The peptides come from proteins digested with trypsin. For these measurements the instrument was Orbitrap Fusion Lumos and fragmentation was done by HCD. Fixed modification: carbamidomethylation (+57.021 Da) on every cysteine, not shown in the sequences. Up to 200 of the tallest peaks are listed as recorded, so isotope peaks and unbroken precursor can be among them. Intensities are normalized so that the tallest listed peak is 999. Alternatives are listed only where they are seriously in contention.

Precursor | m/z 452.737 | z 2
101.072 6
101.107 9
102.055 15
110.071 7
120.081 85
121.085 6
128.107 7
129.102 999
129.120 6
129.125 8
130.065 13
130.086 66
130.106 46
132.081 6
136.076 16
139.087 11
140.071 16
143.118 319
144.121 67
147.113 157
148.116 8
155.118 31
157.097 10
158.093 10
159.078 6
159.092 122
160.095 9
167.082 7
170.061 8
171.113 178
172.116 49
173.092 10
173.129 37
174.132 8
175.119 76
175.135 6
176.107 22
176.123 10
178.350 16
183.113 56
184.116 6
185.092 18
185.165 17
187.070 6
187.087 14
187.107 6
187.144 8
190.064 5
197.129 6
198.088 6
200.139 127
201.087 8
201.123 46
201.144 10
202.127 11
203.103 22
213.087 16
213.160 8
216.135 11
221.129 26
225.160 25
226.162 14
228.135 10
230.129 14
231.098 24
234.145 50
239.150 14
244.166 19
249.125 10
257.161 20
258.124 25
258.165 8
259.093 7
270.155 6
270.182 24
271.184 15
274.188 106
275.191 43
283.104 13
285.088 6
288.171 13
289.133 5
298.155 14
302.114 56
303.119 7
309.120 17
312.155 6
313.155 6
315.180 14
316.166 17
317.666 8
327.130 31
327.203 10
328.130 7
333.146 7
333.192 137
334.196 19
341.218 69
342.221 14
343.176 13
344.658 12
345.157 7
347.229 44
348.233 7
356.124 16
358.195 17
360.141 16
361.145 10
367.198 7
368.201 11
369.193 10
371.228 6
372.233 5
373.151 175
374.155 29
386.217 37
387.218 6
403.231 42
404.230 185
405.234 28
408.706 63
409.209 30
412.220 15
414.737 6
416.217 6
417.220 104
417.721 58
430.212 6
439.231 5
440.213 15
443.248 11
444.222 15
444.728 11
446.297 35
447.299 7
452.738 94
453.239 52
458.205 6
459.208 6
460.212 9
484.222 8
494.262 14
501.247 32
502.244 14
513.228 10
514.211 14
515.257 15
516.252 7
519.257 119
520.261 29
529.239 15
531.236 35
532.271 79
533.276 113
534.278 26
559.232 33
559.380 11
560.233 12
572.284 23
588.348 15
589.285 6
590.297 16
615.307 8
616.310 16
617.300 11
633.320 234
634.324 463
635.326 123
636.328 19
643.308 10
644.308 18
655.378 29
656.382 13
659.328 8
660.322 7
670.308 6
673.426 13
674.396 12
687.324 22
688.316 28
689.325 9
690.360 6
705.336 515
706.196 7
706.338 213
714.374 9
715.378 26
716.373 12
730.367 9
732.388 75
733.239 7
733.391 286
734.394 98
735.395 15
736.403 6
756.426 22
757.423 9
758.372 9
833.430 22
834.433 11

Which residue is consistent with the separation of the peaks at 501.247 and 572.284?
gap=71.037; residue=alanine (A); residue mass=71.037

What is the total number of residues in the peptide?
The peptide has 7 residues.

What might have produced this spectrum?
AKWDAWK
Reliability: 99%
Could also be: none close

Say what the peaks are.
101.11	imm K
129.10	y1-H2O
130.09	y1-NH3
147.11	y1
148.12	y1 M+1
159.09	imm W
160.10	imm W M+1
183.11	b2-NH3
184.12	b2-NH3 M+1
200.14	b2
201.14	b2 M+1
315.18	y2-H2O
316.17	y2-NH3
333.19	y2
334.20	y2 M+1
344.66	y5-NH3 2+
345.16	y5-NH3 2+ M+1
369.19	b3-NH3
373.15	internal-WDA
374.16	internal-WDA M+1
386.22	b3
387.22	b3 M+1
404.23	y3
405.23	y3 M+1
408.71	y6-NH3 2+
409.21	y6-NH3 2+ M+1
417.22	y6 2+
417.72	y6 2+ M+1
430.21	internal-KWD
444.22	p-NH3 2+
444.73	p-NH3 2+ M+1
452.74	p 2+
453.24	p 2+ M+1
484.22	b4-NH3
501.25	b4
519.26	y4
520.26	y4 M+1
559.23	internal-WDAW
560.23	internal-WDAW M+1
572.28	b5
687.32	y5-H2O
688.32	y5-NH3
689.33	y5-NH3 M+1
705.34	y5
706.34	y5 M+1
833.43	y6
834.43	y6 M+1
Probably co-isolated: ETNLVISK (2+, m/z 452.26): b2 231.10, y2 234.15, y3 347.23, y4 446.30, y5 559.38, y6 673.43